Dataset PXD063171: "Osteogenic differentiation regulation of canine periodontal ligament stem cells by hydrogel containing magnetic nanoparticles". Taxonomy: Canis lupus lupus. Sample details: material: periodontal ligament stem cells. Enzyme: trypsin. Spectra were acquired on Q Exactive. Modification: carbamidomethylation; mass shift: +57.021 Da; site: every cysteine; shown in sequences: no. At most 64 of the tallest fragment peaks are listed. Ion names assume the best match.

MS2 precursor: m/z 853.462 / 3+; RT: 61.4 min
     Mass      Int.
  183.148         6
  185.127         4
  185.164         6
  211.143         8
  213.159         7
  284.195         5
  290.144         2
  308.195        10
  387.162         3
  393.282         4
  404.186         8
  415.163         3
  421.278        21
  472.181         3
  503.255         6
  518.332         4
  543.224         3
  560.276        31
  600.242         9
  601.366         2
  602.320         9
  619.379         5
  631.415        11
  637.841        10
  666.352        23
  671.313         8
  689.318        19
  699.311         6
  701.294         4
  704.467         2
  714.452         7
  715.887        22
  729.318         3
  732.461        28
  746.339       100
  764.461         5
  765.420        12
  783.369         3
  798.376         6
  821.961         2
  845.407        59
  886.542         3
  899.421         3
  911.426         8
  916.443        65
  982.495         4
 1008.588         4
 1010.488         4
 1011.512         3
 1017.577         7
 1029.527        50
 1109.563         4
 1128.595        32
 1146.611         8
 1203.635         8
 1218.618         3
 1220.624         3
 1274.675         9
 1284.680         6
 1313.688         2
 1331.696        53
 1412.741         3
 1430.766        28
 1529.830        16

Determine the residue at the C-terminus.
R = arginine.

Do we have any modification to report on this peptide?
The answer is no.

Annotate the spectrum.
183.15 -> a2 | 185.13 -> internal-IA | 185.16 -> internal-VI-CO | 211.14 -> b2 | 213.16 -> internal-VI | 284.20 -> internal-VIA | 290.14 -> y2 | 308.20 -> b3 | 387.16 -> y3-NH3 | 393.28 -> a4 | 404.19 -> y3 | 415.16 -> internal-PGME | 421.28 -> b4 | 472.18 -> internal-PGMEG | 503.26 -> y4 | 518.33 -> b5 | 543.22 -> internal-PGMEGA | 560.28 -> y5 | 619.38 -> internal-PPLPLT | 631.42 -> b6 | 671.31 -> y6-H2O | 689.32 -> y6 | 704.47 -> a7 | 714.45 -> b7-H2O | 729.32 -> y7-NH3 | 732.46 -> b7 | 746.34 -> y7 | 845.41 -> y8 | 886.54 -> b9 | 899.42 -> y9-NH3 | 916.44 -> y9 | 1011.51 -> y10-H2O | 1017.58 -> b10 | 1029.53 -> y10 | 1128.60 -> y11 | 1146.61 -> b11 | 1203.64 -> b12 | 1274.68 -> b13 | 1284.68 -> y13 | 1313.69 -> b14-H2O | 1331.70 -> b14 | 1412.74 -> y15 | 1430.77 -> b15 | 1529.83 -> b16

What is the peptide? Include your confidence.
* LPPLPLTPGMEGAGVVIAVGEGVNDR - 85%
* PLPLPLTPGMEGAGVVIAVGEGVNDR - 15%
Two adjacent residues could be the other way round.

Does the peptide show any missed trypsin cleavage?
No missed cleavages.

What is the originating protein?
Synaptic vesicle membrane protein VAT-1 homolog (VAT1, A0A8C0LX65), residues 110 to 135.